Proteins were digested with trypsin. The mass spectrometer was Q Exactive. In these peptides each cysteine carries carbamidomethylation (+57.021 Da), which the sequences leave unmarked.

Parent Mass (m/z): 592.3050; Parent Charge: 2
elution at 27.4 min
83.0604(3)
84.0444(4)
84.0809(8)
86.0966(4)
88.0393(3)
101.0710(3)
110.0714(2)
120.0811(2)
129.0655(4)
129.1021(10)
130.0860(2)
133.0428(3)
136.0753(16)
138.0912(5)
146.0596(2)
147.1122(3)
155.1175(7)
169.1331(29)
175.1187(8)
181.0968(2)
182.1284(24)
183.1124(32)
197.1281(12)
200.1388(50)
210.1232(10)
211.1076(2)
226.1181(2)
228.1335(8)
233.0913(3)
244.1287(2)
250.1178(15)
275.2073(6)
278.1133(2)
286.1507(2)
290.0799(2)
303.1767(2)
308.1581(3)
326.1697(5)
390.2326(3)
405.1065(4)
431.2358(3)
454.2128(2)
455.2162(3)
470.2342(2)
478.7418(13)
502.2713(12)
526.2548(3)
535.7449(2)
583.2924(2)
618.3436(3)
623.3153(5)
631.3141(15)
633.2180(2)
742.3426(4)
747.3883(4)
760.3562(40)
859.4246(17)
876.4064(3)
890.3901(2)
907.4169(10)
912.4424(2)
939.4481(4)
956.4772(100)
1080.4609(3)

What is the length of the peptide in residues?
10 amino acid residues.

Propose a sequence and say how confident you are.
QVPVEEAQQR [very high]

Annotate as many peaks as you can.
imm(E-H2O): 84.04
a1: 101.07
internal VP-CO: 169.13
y1: 175.12
internal VP: 197.13
a2: 200.14
b2-H2O: 210.12
b2-NH3: 211.11
b2: 228.13
y2-NH3: 286.15
y2: 303.18
b3-NH3: 308.16
internal PVE: 326.17
y3: 431.24
y8²⁺: 478.74
y4: 502.27
y5: 631.31
y6-H2O: 742.34
y6: 760.36
y7: 859.42
y8-NH3: 939.45
y8: 956.48

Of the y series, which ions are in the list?
y1, y2, y3, y4, y5, y6, y7 and y8.

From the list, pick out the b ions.
b2.

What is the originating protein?
RALA (MEDL_5912, A0A8S3Q2M6), residues 210 to 219.